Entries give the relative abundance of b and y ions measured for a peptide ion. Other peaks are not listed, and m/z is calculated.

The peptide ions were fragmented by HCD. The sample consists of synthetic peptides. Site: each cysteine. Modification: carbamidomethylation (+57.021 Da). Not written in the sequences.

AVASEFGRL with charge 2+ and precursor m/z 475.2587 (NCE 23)
132.102	6	y1
171.113	43	b2
242.150	11	b3
311.171	3	y5++
329.182	2	b4
345.224	6	y3
354.687	2	y6++
390.206	8	y7++
439.740	3	y8++
492.293	15	y4
621.336	14	y5
708.367	39	y6
779.405	100	y7
818.416	2	b8
878.473	2	y8

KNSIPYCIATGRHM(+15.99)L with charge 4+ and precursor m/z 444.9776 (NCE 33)
132.102	31	y1
243.145	32	b2
244.127	1	y6+++
270.661	7	b5++
279.137	16	y2
315.163	13	y5++
330.177	30	b3
352.192	4	b6++
358.844	2	y9+++
365.687	18	y6++
401.205	47	y7++
416.196	6	y3
443.261	100	b4
445.550	18	y11+++
457.747	30	y8++
537.763	42	y9++
540.314	35	b5
572.297	4	y4
619.294	15	y10++
629.319	26	y5
667.821	9	y11++
703.377	15	b6
730.366	36	y6
801.404	68	y7
863.408	2	b7
914.488	11	y8
1074.518	4	y9

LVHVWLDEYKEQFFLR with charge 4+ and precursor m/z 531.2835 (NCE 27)
175.119	4	y1
213.160	3	b2
218.139	1	y3++
288.203	9	y2
318.187	14	b5++
350.219	9	b3
374.729	3	b6++
377.538	1	y8+++
432.242	8	b7++
435.271	17	y3
449.287	15	b4
458.894	1	y10+++
484.272	10	y7++
496.589	1	y11+++
514.265	2	b12+++
565.803	30	y8++
582.340	8	y4
612.310	1	b14+++
630.325	23	y9++
635.366	29	b5
637.325	4	y14+++
670.348	4	y15+++
687.838	100	y10++
706.864	2	b11++
710.398	4	y5
744.380	14	y11++
748.450	7	b6
770.893	4	b12++
837.420	2	y12++
839.441	10	y6
863.477	4	b7
886.954	2	y13++
967.536	3	y7
1130.599	1	y8
1155.583	1	b9

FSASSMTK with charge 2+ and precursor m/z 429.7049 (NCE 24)
147.113	3	y1
235.108	27	b2
248.160	7	y2
379.201	3	y3
466.233	7	y4
553.265	26	y5
624.302	100	y6
711.334	94	y7

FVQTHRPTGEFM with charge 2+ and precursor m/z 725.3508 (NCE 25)
150.058	7	y1
247.144	26	b2
297.127	20	y2
375.203	23	b3
476.250	9	b4
484.259	6	b8++
487.729	4	y8++
512.770	3	b9++
538.253	5	y9++
577.291	77	b10++
602.282	63	y10++
613.309	10	b5
650.825	100	b11++
651.817	24	y11++
681.291	33	y6
769.410	38	b6
837.392	29	y7
967.511	3	b8
974.451	30	y8
1024.532	2	b9
1075.499	41	y9
1153.575	12	b10
1203.557	29	y10

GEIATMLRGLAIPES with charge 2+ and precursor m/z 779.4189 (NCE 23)
106.050	1	y1
187.071	1	b2
235.092	1	y2
300.155	1	b3
332.145	100	y3
371.193	1	b4
445.229	6	y4
472.240	1	b5
516.266	1	y5
521.789	1	b10++
543.802	1	y10++
557.308	5	b11++
603.281	1	b6
613.850	3	b12++
662.376	1	b13++
686.372	1	y7
716.365	1	b7
726.898	1	b14++
750.908	2	y14++
842.473	1	y8
872.466	2	b8
929.487	1	b9
955.557	1	y9
1042.571	4	b10
1086.598	1	y10
1113.609	8	b11
1187.645	1	y11
1226.693	61	b12
1258.682	1	y12

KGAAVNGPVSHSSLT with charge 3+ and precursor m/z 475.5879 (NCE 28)
110.071	16	Imm-H
120.066	100	y1
233.150	4	y2
299.669	6	b7++
328.198	7	b4
414.217	9	y8++
427.266	20	b5
509.775	10	b11++
541.309	6	b6
544.273	9	y5
553.291	20	b12++
596.807	29	b13++
598.331	15	b7
631.305	8	y6
827.426	7	y8

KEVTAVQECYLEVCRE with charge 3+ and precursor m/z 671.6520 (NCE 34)
148.060	100	y1
258.145	14	b2
304.162	10	y2
357.213	14	b3
464.192	25	y3
529.298	28	b5
563.261	39	y4
628.366	36	b6
692.303	68	y5
756.425	20	b7
805.387	56	y6
885.468	17	b8
968.451	30	y7
1045.498	12	b9

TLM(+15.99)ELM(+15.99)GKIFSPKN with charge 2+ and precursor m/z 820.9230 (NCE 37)
133.061	13	y1
215.139	62	b2
261.156	55	y2
358.208	100	y3
362.174	31	b3
445.241	44	y4
491.217	24	b4
592.309	25	y5
604.301	10	b5
705.393	14	y6
833.488	6	y7
890.509	32	y8
1037.545	17	y9
1150.629	8	y10

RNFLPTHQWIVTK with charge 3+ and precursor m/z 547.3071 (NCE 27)
147.113	41	y1
248.160	52	y2
266.156	3	b4++
314.682	4	b5++
347.229	22	y3
365.206	3	b6++
418.220	23	b3
433.735	39	b7++
456.259	42	y7++
460.313	10	y4
497.764	83	b8++
506.782	5	y8++
531.304	53	b4
555.309	18	y9++
590.804	92	b9++
646.392	43	y5
647.346	100	b10++
685.385	6	y11++
696.880	65	b11++
729.404	65	b6
747.404	15	b12++
774.451	52	y6
866.463	21	b7
911.510	17	y7
994.522	4	b8
1012.557	5	y8
1109.610	13	y9

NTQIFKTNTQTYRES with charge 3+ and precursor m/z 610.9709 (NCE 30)
106.050	7	y1
216.098	58	b2
328.156	3	y5++
344.156	27	b3
391.194	17	y3
442.709	4	y7++
457.241	12	b4
550.254	6	y9++
554.257	36	y4
604.309	3	b5
614.302	62	y10++
655.305	94	y5
687.836	100	y11++
744.378	97	y12++
783.363	41	y6
798.910	4	b13++
808.407	58	y13++
833.452	7	b7
858.931	6	y14++
884.411	22	y7
998.454	19	y8
1099.501	45	y9
1227.596	11	y10
1374.665	9	y11

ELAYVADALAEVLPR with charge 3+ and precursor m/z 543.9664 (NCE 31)
175.119	15	y1
193.132	2	y3++
243.134	9	b2
272.172	39	y2
314.171	7	b3
342.706	2	y6++
385.256	41	y3
477.234	6	b4
484.324	72	y4
576.303	8	b5
613.367	80	y5
684.404	100	y6
762.367	17	b7
797.488	13	y7
833.404	22	b8
868.525	4	y8
946.488	3	b9
983.552	6	y9
1017.525	2	b10
1054.589	9	y10